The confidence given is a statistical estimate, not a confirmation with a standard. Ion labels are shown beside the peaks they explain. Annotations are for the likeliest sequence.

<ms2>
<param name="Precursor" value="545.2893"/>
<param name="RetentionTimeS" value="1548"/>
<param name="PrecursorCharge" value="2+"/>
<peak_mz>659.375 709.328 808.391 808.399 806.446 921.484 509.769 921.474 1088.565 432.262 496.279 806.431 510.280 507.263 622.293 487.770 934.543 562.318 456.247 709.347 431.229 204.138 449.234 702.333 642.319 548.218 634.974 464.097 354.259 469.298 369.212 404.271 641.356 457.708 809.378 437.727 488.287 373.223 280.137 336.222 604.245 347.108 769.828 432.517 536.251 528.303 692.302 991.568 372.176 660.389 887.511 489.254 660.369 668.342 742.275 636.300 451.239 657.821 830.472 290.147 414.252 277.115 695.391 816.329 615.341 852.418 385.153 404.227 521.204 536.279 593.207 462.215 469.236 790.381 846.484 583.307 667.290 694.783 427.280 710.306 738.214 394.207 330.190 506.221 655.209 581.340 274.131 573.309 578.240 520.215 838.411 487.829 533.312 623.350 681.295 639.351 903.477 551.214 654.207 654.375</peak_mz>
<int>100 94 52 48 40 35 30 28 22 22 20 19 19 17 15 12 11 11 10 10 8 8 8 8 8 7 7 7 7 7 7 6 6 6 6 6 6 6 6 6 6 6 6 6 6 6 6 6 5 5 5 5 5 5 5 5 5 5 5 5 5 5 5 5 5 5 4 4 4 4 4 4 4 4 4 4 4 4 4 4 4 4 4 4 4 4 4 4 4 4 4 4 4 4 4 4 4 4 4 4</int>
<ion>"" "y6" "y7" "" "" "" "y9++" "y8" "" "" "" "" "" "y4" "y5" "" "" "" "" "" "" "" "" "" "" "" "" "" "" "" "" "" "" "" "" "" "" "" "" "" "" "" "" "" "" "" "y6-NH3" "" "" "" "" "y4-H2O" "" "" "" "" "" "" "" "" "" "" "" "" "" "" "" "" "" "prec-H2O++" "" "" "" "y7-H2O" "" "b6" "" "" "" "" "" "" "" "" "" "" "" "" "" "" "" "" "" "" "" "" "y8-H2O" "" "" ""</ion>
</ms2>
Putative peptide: APLVSDGQFR (0.99)
Modifications: none
Monoisotopic mass: 1088.5615 Da
Precursor mass error: +2.4 ppm
Share of listed intensity explained: 26%
Bond coverage: 6 of 9
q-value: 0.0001
Stretches of unproven order: G7-R10

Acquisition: The specimen is from Chryseobacterium nematophagum. Recorded for this sample: material: culture supernatant (secreted proteins); genotype: wild type; time: overnight culture; extract: TCA precipitation. Proteins were subjected to digestion with trypsin. Which instrument? timsTOF HT.